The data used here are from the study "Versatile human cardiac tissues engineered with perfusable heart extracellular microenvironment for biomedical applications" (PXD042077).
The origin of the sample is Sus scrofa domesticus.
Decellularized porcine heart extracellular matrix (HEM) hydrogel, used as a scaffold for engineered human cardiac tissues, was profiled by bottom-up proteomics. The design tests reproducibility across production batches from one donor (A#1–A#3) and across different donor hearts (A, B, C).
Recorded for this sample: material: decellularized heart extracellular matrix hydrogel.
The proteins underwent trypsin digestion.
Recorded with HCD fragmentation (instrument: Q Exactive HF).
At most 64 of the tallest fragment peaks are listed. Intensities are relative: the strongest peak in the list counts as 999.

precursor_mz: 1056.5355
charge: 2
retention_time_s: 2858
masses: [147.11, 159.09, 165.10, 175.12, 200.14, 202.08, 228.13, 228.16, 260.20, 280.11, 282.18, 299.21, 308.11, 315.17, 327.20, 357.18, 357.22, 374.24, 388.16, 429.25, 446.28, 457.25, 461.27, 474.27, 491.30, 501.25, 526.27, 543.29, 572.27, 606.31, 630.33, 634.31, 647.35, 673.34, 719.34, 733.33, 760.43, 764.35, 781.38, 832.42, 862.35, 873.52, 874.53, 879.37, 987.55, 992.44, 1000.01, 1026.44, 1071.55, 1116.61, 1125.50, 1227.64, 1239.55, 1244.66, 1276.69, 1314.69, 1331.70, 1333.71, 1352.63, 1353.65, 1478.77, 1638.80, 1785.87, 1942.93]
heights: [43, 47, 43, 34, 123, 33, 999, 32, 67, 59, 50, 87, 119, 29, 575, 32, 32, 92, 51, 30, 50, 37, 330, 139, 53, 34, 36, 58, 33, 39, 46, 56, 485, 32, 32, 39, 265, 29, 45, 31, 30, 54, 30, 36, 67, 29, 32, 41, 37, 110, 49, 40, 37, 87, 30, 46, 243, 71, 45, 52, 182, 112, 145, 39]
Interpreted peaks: y1 +K at 147.11, y2 +L at 260.20, y3 +N at 374.24, y4 +S at 461.27, y5 +W at 647.35, y6 +I at 760.43, y7 +I at 873.52, y9 +EN at 1116.61, y10 +Q at 1244.66, y11 +S at 1331.70, y12 +F at 1478.77, y13 +C[Carbamidomethyl] at 1638.80, y14 +F at 1785.87, b2 +[Carbamidomethyl]-LG at 228.13, b3 +V at 327.20, b4 +F at 474.27, b5 +C[Carbamidomethyl] at 634.31, b6 +F at 781.38, b9 +SQE at 1125.50, b10 +N at 1239.55, b11 +I at 1352.63, y3-NH3 at 357.22, y5-NH3 at 630.33, y10-NH3 at 1227.64, a2 at 200.14, a3 at 299.21, a4 at 446.28, a5 at 606.31, int(SN) at 202.08, int(FC[Carbamidomethyl]-CO) at 280.11, int(FC[Carbamidomethyl]) at 308.11, int(SNL) at 315.17, int(ENI) at 357.18, int(WSN) at 388.16, int(IWSN) at 501.25, imm W at 159.09
Peptide call: [Carbamidomethyl]-LGVFC[Carbamidomethyl]FSQENIIWSNLK - more likely than not
Measured neutral mass: 2111.056 Da